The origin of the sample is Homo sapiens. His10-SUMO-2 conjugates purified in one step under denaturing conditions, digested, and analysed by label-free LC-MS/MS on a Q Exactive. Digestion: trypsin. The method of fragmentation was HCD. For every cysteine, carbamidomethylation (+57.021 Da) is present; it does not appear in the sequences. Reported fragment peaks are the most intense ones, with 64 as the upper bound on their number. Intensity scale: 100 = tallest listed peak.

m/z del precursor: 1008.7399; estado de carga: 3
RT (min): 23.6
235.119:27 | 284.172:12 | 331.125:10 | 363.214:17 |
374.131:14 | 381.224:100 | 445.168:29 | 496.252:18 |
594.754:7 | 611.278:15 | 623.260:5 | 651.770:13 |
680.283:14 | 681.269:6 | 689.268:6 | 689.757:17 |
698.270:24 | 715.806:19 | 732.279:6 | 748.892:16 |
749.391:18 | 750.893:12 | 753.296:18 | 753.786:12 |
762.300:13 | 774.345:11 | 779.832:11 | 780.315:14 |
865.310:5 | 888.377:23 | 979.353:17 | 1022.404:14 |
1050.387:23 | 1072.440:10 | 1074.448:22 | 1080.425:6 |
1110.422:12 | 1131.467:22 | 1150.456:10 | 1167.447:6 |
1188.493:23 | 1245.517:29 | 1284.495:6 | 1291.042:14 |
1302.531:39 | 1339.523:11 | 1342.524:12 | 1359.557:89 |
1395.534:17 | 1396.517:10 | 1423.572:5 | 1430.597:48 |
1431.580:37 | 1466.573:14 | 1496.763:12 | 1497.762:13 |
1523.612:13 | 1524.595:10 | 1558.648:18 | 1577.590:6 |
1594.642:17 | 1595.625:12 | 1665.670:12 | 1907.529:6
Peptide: [Carbamyl]-TDNAGDQHGGGGGGGGGAGAAGGGGGGENYDDPHK, near certain, 99%
Formula: C117H170N44O52
Calculated monoisotopic mass: 3023.2011 Da
Mass error: -1.1 ppm
Explained intensity: 78%
Backbone bonds with an ion: 20 of 34
From protein: Heterogeneous nuclear ribonucleoprotein L (HNRNPL, P14866)
Location: 63-97
Taxon: Homo sapiens
Observed mass: 3023.198 Da
Residues whose order the peaks leave open: T1-N3, G5-G12, G27-E28, H34-K35
Peak assignments: 284.172 = y2 | 381.224 = y3 | 496.252 = y4 | 611.278 = y5 | 774.345 = y6 | 888.377 = y7 | 1074.448 = y9 | 1131.467 = y10 | 1188.493 = y11 | 594.754 = y11^2 | 1245.517 = y12 | 623.260 = y12^2 | 1302.531 = y13 | 651.770 = y13^2 | 1359.557 = y14 | 680.283 = y14^2 | 1430.597 = y15 | 715.806 = y15^2 | 1558.648 = y17 | 779.832 = y17^2 | 374.131 = b3 | 445.168 = b4 | 1110.422 = b12 | 1167.447 = b13 | 1395.534 = b17 | 698.270 = b17^2 | 1466.573 = b18 | 1523.612 = b19 | 762.300 = b19^2 | 1594.642 = b20 | 1665.670 = b21 | 363.214 = y3-H2O | 1342.524 = y14-NH3 | 1431.580 = y34-H2O^2 | 865.310 = b8-NH3 | 979.353 = b10-NH3 | 689.268 = b17-H2O^2 | 689.757 = b17-NH3^2 | 753.296 = b19-H2O^2 | 753.786 = b19-NH3^2 | 1577.590 = b20-NH3 | 235.119 = internal PH